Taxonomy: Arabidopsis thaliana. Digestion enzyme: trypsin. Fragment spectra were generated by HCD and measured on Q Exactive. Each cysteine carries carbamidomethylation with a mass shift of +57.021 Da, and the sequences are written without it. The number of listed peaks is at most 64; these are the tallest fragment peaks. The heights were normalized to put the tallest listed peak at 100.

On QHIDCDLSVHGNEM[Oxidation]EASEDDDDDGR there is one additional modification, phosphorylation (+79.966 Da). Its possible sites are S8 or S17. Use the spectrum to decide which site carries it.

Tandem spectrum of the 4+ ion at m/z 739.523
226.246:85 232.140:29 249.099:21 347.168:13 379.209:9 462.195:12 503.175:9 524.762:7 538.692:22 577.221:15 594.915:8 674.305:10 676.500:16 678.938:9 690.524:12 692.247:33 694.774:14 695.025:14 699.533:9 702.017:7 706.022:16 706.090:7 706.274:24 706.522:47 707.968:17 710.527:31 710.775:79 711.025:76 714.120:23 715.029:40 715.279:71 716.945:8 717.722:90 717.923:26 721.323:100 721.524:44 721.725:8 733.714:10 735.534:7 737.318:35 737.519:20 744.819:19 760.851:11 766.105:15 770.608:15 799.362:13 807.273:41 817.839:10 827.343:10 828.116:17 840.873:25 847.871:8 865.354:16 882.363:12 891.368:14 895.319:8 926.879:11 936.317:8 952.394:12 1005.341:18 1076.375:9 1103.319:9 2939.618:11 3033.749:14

Site: S17. Peptide: QHIDCDLSVHGNEM[Oxidation]EAS[Phospho]EDDDDDGR. Agreement with b15²⁺ at 891.368, b16²⁺ at 926.879 and y9 at 1103.319 is found for S17 but not for S8.

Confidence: secure, 99%
Peaks accounted for:
232.14 → y2
249.10 → b2-NH3
347.17 → y3
379.21 → b3
462.20 → y4
503.18 → y9-H3PO4²⁺
538.69 → y10-H3PO4²⁺
577.22 → y5
692.25 → y6
715.03 → precursor-H3PO4⁴⁺
715.28 → precursor-H3PO4⁴⁺ 13C
716.95 → b18³⁺
744.82 → b13-NH3²⁺
807.27 → y7
817.84 → b14-H2O²⁺
865.35 → b7-NH3
891.37 → b15²⁺
895.32 → y16-H3PO4²⁺
926.88 → b16²⁺
936.32 → y8
952.39 → b8-NH3
1005.34 → y9-H3PO4
1076.38 → y10-H3PO4
1103.32 → y9